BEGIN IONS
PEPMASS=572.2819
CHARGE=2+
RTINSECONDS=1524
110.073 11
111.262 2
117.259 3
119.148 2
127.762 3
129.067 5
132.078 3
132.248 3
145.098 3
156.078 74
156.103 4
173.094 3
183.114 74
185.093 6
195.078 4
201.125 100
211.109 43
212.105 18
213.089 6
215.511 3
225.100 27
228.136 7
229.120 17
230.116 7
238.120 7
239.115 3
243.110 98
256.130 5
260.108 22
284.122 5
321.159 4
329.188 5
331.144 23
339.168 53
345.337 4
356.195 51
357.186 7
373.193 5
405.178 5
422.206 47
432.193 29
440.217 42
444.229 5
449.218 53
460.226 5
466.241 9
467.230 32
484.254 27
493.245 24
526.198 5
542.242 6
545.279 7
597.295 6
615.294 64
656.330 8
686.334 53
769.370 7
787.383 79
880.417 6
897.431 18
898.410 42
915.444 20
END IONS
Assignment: EVQTAMQISH
P(correct): 0.99
Modified residues: none
Explained intensity: 80%
Backbone bonds with an ion: 8 of 9
Species: Homo sapiens
Fragment annotation: a2 201.125 | y2 243.110 | y7 787.383 | y1 156.078 | y5 615.294 | b3-H2O 339.168 | y6 686.334 | y8-H2O²⁺ 449.218 | y3 356.195 | b2-H2O 211.109 | y8-NH3 898.410 | b4-H2O 440.217 | y4-NH3 467.230 | int. QTAM 432.193 | y2-H2O 225.100 | y4 484.254 | int. AMQ 331.144 | int. MQ 260.108 | y8 915.444 | y8-H2O 897.431 | int. QT-H2O 212.105 | b2 229.120 | imm. H 110.073 | y4-H2O 466.241 | int. QT 230.116 | y7-H2O 769.370 | int. VQ 228.136 | int. MQIS 460.226 | int. MQI 373.193 | int. AMQI 444.229 | a3 329.188 | int. TA 173.094 | int. TA-CO 145.098

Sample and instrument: Sample organism: Homo sapiens. Fragmentation mode: HCD.